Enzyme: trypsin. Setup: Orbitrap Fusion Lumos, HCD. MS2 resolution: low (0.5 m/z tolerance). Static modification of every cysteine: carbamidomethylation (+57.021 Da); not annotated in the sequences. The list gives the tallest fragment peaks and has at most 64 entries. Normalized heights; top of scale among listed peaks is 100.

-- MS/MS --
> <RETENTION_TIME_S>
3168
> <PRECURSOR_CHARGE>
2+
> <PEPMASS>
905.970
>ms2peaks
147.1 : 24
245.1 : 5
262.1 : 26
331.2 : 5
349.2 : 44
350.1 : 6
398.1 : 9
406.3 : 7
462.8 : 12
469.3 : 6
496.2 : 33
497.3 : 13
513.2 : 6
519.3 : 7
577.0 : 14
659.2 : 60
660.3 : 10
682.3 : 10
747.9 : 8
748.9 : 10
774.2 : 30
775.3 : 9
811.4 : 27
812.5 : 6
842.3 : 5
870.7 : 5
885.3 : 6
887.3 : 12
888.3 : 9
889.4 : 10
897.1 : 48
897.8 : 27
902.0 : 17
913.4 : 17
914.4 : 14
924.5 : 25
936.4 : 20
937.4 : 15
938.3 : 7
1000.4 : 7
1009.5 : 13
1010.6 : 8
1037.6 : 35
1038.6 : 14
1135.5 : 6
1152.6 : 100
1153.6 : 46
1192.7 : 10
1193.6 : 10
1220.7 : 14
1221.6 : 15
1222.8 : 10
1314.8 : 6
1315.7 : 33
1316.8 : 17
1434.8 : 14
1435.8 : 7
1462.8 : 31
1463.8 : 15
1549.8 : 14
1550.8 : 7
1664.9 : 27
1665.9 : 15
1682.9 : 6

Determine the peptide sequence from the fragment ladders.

Precursor: m/z 905.970; charge: 2+; neutral mass: 1809.925 Da.

The y ions, taken from the C-terminus, build up from water plus a proton (19.018):
y1 147.1: +128.1 = K/Q
y2 262.1: +115.0 = D
y3 349.2: +87.1 = S
y4 496.2: +147.0 = F
y5 659.2: +163.0 = Y
y6 774.2: +115.0 = D
y7 887.3: +113.1 = L/I
y8 1000.4: +113.1 = L/I
Taking the last y ion from MH+ leaves 810.5 = unidentified residues

The b series goes from the N-terminus, and its starting value is a proton (1.007):
b 398.1: +397.1 = unidentified residues
b 497.3: +99.2 = V
b 682.3: +185.0 = possibly A + N, or G + K/Q (order not shown)
b 811.4: +129.1 = E
b 924.5: +113.1 = L/I
b 1037.6: +113.1 = L/I
b 1152.6: +115.0 = D
b 1315.7: +163.1 = Y
b 1462.8: +147.1 = F
b 1549.8: +87.0 = S
b 1664.9: +115.1 = D
Gap from the last b ion to MH+ - H2O: 128.0 = K/Q

Combined: <gap 397.1>V<gap 185.0>ELLDYFSD(K/Q). These steps give only the mass of each gap. Mass does not tell L from I, so L stands for either.

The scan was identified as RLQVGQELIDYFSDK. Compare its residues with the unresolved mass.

397.1 = RLQ (calculated 397.244)
185.0 = GQ (calculated 185.080)
Total: 1809.926 Da calculated, 1809.925 Da from the precursor.

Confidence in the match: 0.99
Annotated peaks: 147.1: y1, 245.1: y2-NH3, 262.1: y2, 331.2: y3-H2O, 349.2: y3, 350.1: y3 isotope, 398.1: b3, 406.3: b7++, 462.8: b8++, 469.3: a4, 496.2: y4, 497.3: b4, 519.3: b9++, 577.0: b10++, 659.2: y5, 660.3: y5 isotope, 682.3: b6, 774.2: y6, 775.3: y6 isotope, 811.4: b7, 812.5: b7 isotope, 887.3: y7, 897.1: precursor-H2O++, 924.5: b8, 1000.4: y8, 1037.6: b9, 1038.6: b9 isotope, 1135.5: b10-NH3, 1152.6: b10, 1153.6: b10 isotope, 1315.7: b11, 1316.8: b11 isotope, 1462.8: b12, 1463.8: b12 isotope, 1549.8: b13, 1550.8: b13 isotope, 1664.9: b14, 1665.9: b14 isotope